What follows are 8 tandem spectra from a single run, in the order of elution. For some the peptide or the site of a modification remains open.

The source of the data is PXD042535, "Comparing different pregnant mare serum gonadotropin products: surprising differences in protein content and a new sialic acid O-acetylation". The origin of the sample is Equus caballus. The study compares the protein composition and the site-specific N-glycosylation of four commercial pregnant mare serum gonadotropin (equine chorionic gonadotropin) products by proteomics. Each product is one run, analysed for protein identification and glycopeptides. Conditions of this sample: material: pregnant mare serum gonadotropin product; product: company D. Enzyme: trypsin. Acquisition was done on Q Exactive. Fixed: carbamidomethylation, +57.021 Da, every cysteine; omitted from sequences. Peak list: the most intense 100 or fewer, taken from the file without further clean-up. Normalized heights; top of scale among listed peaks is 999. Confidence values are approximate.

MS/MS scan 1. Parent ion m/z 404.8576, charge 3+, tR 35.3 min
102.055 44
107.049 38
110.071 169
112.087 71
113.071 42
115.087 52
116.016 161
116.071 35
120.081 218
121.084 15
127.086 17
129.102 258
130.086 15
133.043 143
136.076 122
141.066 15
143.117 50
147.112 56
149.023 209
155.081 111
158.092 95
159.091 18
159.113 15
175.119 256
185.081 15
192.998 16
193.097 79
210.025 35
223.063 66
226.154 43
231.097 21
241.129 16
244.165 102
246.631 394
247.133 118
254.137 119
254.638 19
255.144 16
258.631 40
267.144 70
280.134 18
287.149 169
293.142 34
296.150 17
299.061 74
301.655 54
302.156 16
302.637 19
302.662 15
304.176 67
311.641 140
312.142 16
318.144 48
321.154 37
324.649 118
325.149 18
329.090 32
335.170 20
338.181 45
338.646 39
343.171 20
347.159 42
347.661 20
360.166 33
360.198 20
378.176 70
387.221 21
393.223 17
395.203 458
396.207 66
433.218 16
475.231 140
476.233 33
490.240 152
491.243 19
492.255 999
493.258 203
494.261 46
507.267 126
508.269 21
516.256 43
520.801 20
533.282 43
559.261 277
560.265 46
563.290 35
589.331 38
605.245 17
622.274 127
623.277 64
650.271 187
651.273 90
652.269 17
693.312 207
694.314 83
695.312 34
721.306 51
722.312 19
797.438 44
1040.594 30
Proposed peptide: FREGCAPGYR
Confidence in the match: 0.99
Other contenders: none close
Calculated monoisotopic mass: 1211.5506 Da
Intensity explained: 61%
Observed mass: 1211.551 Da
Explained peaks: 102.055 = imm E, 112.087 = imm R-NH3, 120.081 = imm F, 121.084 = imm F isotope, 127.086 = PG-CO internal, 133.043 = imm C(cam), 136.076 = imm Y, 155.081 = PG internal, 158.092 = y1-NH3, 175.119 = y1, 246.631 = y4^2, 247.133 = y4^2 isotope, 287.149 = b2-NH3, 304.176 = b2, 318.144 = PGY internal, 321.154 = y2-NH3, 338.181 = y2, 343.171 = REG internal, 378.176 = y3-NH3, 395.203 = y3, 396.207 = y3 isotope, 433.218 = b3, 475.231 = y4-NH3, 476.233 = y4-NH3 isotope, 490.240 = b4, 491.243 = b4 isotope, 492.255 = y4, 493.258 = y4 isotope, 494.261 = y4 2nd isotope, 563.290 = y5, 622.274 = a5, 623.277 = a5 isotope, 650.271 = b5, 651.273 = b5 isotope, 693.312 = a6, 694.314 = a6 isotope, 695.312 = a6 2nd isotope, 721.306 = b6, 722.312 = b6 isotope

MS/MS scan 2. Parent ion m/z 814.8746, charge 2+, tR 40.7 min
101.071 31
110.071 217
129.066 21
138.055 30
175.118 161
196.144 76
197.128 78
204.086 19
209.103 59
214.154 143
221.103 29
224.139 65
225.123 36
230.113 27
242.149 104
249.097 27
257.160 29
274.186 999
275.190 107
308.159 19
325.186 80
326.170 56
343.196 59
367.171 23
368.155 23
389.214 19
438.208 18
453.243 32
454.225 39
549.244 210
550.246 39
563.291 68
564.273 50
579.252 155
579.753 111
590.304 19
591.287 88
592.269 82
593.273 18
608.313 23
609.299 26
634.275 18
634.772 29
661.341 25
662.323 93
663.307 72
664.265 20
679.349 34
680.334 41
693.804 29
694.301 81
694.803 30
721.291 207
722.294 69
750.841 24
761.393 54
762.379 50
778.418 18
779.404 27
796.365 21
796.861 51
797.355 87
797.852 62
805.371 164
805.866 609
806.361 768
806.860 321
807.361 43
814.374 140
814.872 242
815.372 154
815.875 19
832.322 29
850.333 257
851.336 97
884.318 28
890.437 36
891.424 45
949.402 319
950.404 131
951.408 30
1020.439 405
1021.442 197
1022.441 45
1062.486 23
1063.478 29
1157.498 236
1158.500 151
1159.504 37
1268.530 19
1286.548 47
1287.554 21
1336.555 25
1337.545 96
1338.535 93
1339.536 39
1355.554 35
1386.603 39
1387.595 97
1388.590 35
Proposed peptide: QLTQ(deam)HAVEGDCDVR
Confidence in the match: 0.95
Other contenders: none close
Calculated monoisotopic mass: 1627.7260 Da
Intensity explained: 85%
Species: Equus caballus
Observed mass: 1627.735 Da
Explained peaks: 101.071 = a1, 110.071 = imm H, 175.118 = y1, 209.103 = HA internal, 214.154 = a2, 224.139 = b2-H2O, 225.123 = b2-NH3, 242.149 = b2, 257.160 = y2-NH3, 274.186 = y2, 275.190 = y2 isotope, 325.186 = b3-H2O, 326.170 = b3-NH3, 343.196 = b3, 368.155 = TQ(deam)H internal, 389.214 = y3, 454.225 = b4-H2O, 549.244 = y4, 550.246 = y4 isotope, 579.252 = y10^2, 579.753 = y10^2 isotope, 591.287 = b5-H2O, 592.269 = b5-NH3, 593.273 = b5-NH3 isotope, 609.299 = b5, 634.772 = y11-H2O^2, 662.323 = b6-H2O, 663.307 = b6-NH3, 664.265 = y5, 680.334 = b6, 694.301 = y12^2, 694.803 = y12^2 isotope, 721.291 = y6, 722.294 = y6 isotope, 750.841 = y13^2, 761.393 = b7-H2O, 762.379 = b7-NH3, 779.404 = b7, 805.866 = prec-H2O^2, 806.361 = prec-NH3^2, 806.860 = prec-NH3^2 isotope, 807.361 = prec-NH3^2 2nd isotope, 814.872 = prec^2, 815.372 = prec^2 isotope, 815.875 = prec^2 2nd isotope, 832.322 = y7-H2O, 850.333 = y7, 851.336 = y7 isotope, 890.437 = b8-H2O, 891.424 = b8-NH3, 949.402 = y8, 950.404 = y8 isotope, 951.408 = y8 2nd isotope, 1020.439 = y9, 1021.442 = y9 isotope, 1022.441 = y9 2nd isotope, 1062.486 = b10-H2O, 1157.498 = y10, 1158.500 = y10 isotope, 1159.504 = y10 2nd isotope, 1268.530 = y11-H2O, 1286.548 = y11, 1287.554 = y11 isotope, 1337.545 = b12-H2O, 1355.554 = b12, 1387.595 = y12, 1388.590 = y12 isotope

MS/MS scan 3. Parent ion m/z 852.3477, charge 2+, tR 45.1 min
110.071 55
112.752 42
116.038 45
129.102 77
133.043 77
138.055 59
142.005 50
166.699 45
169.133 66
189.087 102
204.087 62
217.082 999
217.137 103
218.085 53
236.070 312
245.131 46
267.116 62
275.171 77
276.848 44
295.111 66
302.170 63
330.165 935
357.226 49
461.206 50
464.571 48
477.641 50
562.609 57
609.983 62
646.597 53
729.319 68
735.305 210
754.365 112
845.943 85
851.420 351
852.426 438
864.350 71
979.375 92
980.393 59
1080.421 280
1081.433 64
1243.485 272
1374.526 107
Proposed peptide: SEIMYTDEKQDQCG
Confidence in the match: 0.99
Other contenders: none close
Calculated monoisotopic mass: 1702.6815 Da
Intensity explained: 66%
Species: Equus caballus
Observed mass: 1702.681 Da
Explained peaks: 133.043 = imm C(cam), 189.087 = a2, 217.082 = b2, 217.137 = IM-CO internal, 218.085 = b2 isotope, 236.070 = y2, 245.131 = IM internal, 267.116 = MY-CO internal, 295.111 = MY internal, 302.170 = a3, 330.165 = b3, 461.206 = b4, 735.305 = y6, 864.350 = y7, 979.375 = y8, 1080.421 = y9, 1081.433 = y9 isotope, 1243.485 = y10, 1374.526 = y11

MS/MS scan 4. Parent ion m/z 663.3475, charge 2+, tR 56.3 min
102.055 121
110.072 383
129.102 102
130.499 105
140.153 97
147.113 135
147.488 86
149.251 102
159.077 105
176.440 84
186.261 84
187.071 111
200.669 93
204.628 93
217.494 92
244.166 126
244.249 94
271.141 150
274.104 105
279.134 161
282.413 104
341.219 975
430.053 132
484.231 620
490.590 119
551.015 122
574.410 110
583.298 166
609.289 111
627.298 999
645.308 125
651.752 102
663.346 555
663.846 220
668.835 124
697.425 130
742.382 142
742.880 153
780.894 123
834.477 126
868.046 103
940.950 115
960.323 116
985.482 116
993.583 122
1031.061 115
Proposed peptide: SGEAFHVEKPPK
Confidence in the match: 0.99
Other contenders: none close
Calculated monoisotopic mass: 1324.6776 Da
Intensity explained: 37%
Species: Equus caballus
Observed mass: 1324.680 Da
Explained peaks: 102.055 = imm E, 110.072 = imm H, 129.102 = y1-H2O, 147.113 = y1, 244.166 = y2, 274.104 = b3, 341.219 = y3, 663.346 = prec^2, 663.846 = prec^2 isotope, 697.425 = y6, 834.477 = y7, 985.482 = b9

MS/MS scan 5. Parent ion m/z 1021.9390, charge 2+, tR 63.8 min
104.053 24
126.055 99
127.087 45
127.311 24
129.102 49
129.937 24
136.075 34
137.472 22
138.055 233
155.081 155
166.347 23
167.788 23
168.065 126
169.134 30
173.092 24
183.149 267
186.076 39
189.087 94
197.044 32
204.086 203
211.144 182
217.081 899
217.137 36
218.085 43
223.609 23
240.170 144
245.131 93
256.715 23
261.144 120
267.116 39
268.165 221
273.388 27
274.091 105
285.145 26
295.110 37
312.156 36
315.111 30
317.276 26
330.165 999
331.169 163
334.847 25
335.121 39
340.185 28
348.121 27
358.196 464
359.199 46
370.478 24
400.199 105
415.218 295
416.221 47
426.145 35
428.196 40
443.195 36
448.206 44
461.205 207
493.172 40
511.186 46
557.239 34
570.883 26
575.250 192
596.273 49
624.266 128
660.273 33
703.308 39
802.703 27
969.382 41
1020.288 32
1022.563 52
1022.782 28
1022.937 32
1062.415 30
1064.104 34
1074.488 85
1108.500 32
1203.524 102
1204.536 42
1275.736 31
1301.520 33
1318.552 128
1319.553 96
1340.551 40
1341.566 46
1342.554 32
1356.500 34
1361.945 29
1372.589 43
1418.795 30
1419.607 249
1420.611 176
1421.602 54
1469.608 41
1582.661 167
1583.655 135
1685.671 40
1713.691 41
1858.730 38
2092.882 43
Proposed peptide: SEIMYTDEKQDQCGPLE
Confidence in the match: 0.99
Other contenders: none close
Calculated monoisotopic mass: 2041.8609 Da
Intensity explained: 74%
Species: Equus caballus
Observed mass: 2041.863 Da
Explained peaks: 104.053 = imm M, 127.087 = GP-CO internal, 136.075 = imm Y, 155.081 = GP internal, 183.149 = PL-CO internal, 189.087 = a2, 211.144 = PL internal, 217.081 = b2, 217.137 = IM-CO internal, 218.085 = b2 isotope, 245.131 = IM internal, 261.144 = y2, 267.116 = MY-CO internal, 268.165 = GPL internal, 295.110 = MY internal, 312.156 = b3-H2O, 315.111 = CGP internal, 330.165 = b3, 331.169 = b3 isotope, 340.185 = y3-H2O, 358.196 = y3, 359.199 = y3 isotope, 415.218 = y4, 416.221 = y4 isotope, 428.196 = CGPL internal, 443.195 = b4-H2O, 461.205 = b4, 511.186 = MYTD internal, 557.239 = y5-H2O, 575.250 = y5, 596.273 = a5, 624.266 = b5, 703.308 = y6, 969.382 = b8, 1074.488 = y9, 1203.524 = y10, 1204.536 = y10 isotope, 1301.520 = y11-NH3, 1318.552 = y11, 1319.553 = y11 isotope, 1340.551 = b11, 1341.566 = b11 isotope, 1419.607 = y12, 1420.611 = y12 isotope, 1421.602 = y12 2nd isotope, 1582.661 = y13, 1583.655 = y13 isotope, 1685.671 = b14, 1713.691 = y14

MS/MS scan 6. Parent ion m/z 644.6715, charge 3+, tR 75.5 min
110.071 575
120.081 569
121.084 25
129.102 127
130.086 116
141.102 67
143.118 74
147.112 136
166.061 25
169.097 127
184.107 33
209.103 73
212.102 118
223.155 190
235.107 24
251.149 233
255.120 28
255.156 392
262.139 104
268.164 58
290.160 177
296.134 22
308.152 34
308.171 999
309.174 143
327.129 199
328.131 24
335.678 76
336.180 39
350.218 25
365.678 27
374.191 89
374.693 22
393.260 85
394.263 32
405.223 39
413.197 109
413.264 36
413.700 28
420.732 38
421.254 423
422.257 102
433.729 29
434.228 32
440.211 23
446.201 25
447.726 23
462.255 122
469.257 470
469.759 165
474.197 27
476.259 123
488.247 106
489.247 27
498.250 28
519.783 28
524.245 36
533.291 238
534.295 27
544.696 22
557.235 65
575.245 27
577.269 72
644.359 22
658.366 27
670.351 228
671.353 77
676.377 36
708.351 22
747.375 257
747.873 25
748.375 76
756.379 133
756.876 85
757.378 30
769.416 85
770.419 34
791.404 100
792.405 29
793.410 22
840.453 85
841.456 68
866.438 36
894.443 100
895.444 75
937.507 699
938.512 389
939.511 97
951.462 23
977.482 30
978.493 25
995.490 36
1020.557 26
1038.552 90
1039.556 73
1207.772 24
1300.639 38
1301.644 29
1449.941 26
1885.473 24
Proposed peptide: AVHLPNDFTPAVHASLDK
Confidence in the match: 0.99
Other contenders: none close
Calculated monoisotopic mass: 1930.9901 Da
Intensity explained: 86%
Observed mass: 1930.993 Da
Explained peaks: 110.071 = imm H, 120.081 = imm F, 121.084 = imm F isotope, 129.102 = y1-H2O, 130.086 = y1-NH3, 141.102 = PA-CO internal, 143.118 = a2, 147.112 = y1, 169.097 = PA internal, 184.107 = PN-CO internal, 209.103 = HA internal, 212.102 = PN internal, 223.155 = HL-CO internal, 251.149 = HL internal, 262.139 = y2, 268.164 = PAV internal, 290.160 = b3-H2O, 296.134 = HAS internal, 308.171 = b3, 309.174 = b3 isotope, 327.129 = PND internal, 328.131 = PND internal isotope, 335.678 = y6^2, 336.180 = y6^2 isotope, 350.218 = VHL internal, 365.678 = b7-NH3^2, 374.191 = b7^2, 374.693 = b7^2 isotope, 393.260 = a4, 394.263 = a4 isotope, 405.223 = PAVH internal, 420.732 = y8^2, 421.254 = b4, 422.257 = b4 isotope, 440.211 = LPND internal, 447.726 = b8^2, 462.255 = y4, 469.257 = y9^2, 469.759 = y9^2 isotope, 474.197 = PNDF internal, 476.259 = PAVHA internal, 498.250 = b9^2, 519.783 = y10^2, 533.291 = y5, 534.295 = y5 isotope, 575.245 = PNDFT internal, 670.351 = y6, 671.353 = y6 isotope, 747.375 = b7, 748.375 = b7 isotope, 756.379 = y14^2, 756.876 = y14^2 isotope, 757.378 = y14^2 2nd isotope, 769.416 = y7, 770.419 = y7 isotope, 840.453 = y8, 841.456 = y8 isotope, 894.443 = b8, 895.444 = b8 isotope, 937.507 = y9, 938.512 = y9 isotope, 939.511 = y9 2nd isotope, 977.482 = b9-H2O, 978.493 = b9-H2O isotope, 995.490 = b9, 1038.552 = y10, 1039.556 = y10 isotope, 1300.639 = y12, 1301.644 = y12 isotope

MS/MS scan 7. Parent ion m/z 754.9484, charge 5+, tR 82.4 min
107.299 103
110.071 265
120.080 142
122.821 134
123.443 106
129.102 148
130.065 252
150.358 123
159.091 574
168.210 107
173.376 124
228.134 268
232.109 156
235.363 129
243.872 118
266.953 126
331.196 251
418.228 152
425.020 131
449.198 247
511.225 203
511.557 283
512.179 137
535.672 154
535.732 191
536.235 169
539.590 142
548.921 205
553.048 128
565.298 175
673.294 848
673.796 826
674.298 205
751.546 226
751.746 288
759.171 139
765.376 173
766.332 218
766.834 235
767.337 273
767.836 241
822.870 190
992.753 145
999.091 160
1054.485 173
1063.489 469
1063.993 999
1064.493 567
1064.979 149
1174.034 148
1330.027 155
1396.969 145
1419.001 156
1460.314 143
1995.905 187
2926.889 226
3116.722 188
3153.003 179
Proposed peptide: HKDHSPCHAFQWLSEENEEAHHTANLVFSPSK isolated at M+1
Confidence in the match: 0.40
Other contenders: HKDHSPCHAFQWLSEEN(deam)EEAHHTANLVFSPSK 0.10; HKDHSPCHAFQWLSEENEEAHHTAN(deam)LVFSPSK 0.10; another sequence or form 0.40
Observed mass: 3769.706 Da (M+1 peak)
Explained peaks, taking the likeliest candidate: 110.071 = imm H, 120.080 = imm F, 129.102 = y1-H2O, 159.091 = imm W, 331.196 = y3, 418.228 = y4, 449.198 = b11^3, 511.225 = b12^3, 511.557 = b12^3 isotope, 535.732 = b9^2, 536.235 = b9^2 isotope, 548.921 = b13^3, 565.298 = y5, 673.294 = b11^2, 673.796 = b11^2 isotope, 674.298 = b11^2 2nd isotope, 766.332 = b12^2, 766.834 = b12^2 isotope, 767.337 = b12^2 2nd isotope, 767.836 = b12^2 3rd isotope, 822.870 = b13^2, 1054.485 = y19-H2O^2, 1063.489 = y19^2, 1063.993 = y19^2 isotope, 1064.493 = y19^2 2nd isotope

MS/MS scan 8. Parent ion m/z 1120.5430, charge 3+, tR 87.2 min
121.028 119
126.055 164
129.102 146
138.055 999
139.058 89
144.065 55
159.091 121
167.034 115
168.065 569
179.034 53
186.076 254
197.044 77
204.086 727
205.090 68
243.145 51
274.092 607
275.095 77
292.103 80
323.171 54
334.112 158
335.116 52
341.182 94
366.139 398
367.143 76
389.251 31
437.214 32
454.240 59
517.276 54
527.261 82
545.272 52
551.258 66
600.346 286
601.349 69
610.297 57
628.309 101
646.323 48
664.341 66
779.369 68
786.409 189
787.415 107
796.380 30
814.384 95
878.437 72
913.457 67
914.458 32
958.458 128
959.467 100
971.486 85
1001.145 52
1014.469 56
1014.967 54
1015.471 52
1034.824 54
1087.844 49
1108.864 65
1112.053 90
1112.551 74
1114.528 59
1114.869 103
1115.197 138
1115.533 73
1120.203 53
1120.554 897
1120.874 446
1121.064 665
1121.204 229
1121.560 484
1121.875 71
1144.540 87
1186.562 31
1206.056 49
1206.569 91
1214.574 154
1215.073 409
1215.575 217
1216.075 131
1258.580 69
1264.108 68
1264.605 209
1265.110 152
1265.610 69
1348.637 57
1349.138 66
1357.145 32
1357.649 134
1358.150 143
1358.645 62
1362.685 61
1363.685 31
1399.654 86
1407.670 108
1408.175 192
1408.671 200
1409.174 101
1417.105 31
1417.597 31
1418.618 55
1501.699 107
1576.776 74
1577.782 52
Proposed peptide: VGTTWTWVGTNKPLTEEAENWGDGEPNNKK isolated at M+1
Confidence in the match: 0.99
Other contenders: none close
Calculated monoisotopic mass: 3357.5902 Da
Intensity explained: 36%
Species: Equus caballus
Observed mass: 3358.607 Da (M+1 peak)
Explained peaks: 129.102 = a2, 159.091 = imm W, 341.182 = b4-H2O, 389.251 = y3, 454.240 = PNNK internal, 517.276 = a5, 527.261 = b5-H2O, 545.272 = b5, 600.346 = y5, 601.349 = y5 isotope, 628.309 = b6-H2O, 646.323 = b6, 786.409 = y7, 787.415 = y7 isotope, 814.384 = b7-H2O, 913.457 = b8-H2O, 914.458 = b8-H2O isotope, 958.458 = y9, 959.467 = y9 isotope, 1014.469 = y18^2, 1014.967 = y18^2 isotope, 1015.471 = y18^2 2nd isotope, 1114.528 = prec-NH3^3, 1114.869 = prec-NH3^3 isotope, 1115.197 = prec-NH3^3 2nd isotope, 1115.533 = prec-NH3^3 3rd isotope, 1120.203 = prec^3, 1144.540 = y10, 1186.562 = b11-NH3, 1206.056 = y22-NH3^2, 1214.574 = y22^2, 1215.073 = y22^2 isotope, 1215.575 = y22^2 2nd isotope, 1216.075 = y22^2 3rd isotope, 1258.580 = y11, 1264.108 = y23^2, 1264.605 = y23^2 isotope, 1265.110 = y23^2 2nd isotope, 1265.610 = y23^2 3rd isotope, 1348.637 = y24-NH3^2, 1349.138 = y24-NH3^2 isotope, 1357.145 = y24^2, 1357.649 = y24^2 isotope, 1358.150 = y24^2 2nd isotope, 1358.645 = y24^2 3rd isotope, 1407.670 = y25^2, 1408.175 = y25^2 isotope, 1408.671 = y25^2 2nd isotope, 1409.174 = y25^2 3rd isotope